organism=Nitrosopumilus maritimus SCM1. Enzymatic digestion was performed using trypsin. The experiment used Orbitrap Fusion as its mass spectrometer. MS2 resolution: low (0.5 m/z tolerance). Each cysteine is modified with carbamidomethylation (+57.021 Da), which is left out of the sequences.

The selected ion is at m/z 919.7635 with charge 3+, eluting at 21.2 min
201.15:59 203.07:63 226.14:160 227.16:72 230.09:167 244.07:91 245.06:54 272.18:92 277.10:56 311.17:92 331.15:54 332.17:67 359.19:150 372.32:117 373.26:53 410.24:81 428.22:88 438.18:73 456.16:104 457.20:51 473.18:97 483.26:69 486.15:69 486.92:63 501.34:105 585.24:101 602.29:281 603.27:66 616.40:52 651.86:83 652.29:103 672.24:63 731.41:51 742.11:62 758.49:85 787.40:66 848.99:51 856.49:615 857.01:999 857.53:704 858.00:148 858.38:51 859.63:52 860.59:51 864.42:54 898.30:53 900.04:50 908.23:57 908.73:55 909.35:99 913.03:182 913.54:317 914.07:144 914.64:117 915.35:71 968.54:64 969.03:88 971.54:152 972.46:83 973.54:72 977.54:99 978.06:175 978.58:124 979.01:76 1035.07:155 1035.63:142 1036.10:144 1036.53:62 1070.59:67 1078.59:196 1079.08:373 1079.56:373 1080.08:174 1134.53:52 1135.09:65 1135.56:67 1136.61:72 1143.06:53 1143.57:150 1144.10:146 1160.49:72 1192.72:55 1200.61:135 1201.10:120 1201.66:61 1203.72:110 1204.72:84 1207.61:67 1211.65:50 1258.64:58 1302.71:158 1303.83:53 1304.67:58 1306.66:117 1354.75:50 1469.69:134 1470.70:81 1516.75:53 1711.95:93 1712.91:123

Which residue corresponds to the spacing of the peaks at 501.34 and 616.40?
The match is aspartate (D): gap 115.06, residue mass 115.03.

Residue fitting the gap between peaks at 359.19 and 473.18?
They sit 113.99 apart, and that matches asparagine (N) (residue mass 114.04).

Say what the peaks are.
856.49 -> y15^2+ | 602.29 -> b5 | 1078.59 -> y19^2+ | 913.03 -> y16^2+ | 226.14 -> b2-18 | 1302.71 -> y11 | 1035.07 -> y18^2+ | 1143.57 -> b10 | 359.19 -> b3 | 372.32 -> y3 | 1203.72 -> y10 | 501.34 -> y4 | 456.16 -> b4-17 | 585.24 -> b5-17 | 977.54 -> y17^2+ | 473.18 -> b4 | 1711.95 -> y15 | 244.07 -> b2 | 758.49 -> y13^2+ | 1204.72 -> y10 isotope | 651.86 -> y11^2+ | 915.35 -> b8-18 | 483.26 -> y4-18 | 603.27 -> b5 isotope | 787.40 -> b7-17 | 672.24 -> b6-17 | 331.15 -> a3 | 1143.06 -> y20^2+ | 1303.83 -> y11 isotope | 616.40 -> y5 | 859.63 -> y7 | 731.41 -> y6

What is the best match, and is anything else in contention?
1) [Acetyl]-SNDNESDEIPVNVVTENKDDEPKK: 0.99

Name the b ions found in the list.
b2, b3, b4, b5 and b10.

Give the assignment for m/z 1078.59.
The peak at m/z 1078.59 is the ion y19^2+, which here means the last 19 residues (SDEIPVNVVTENKDDEPKK), charge 2+.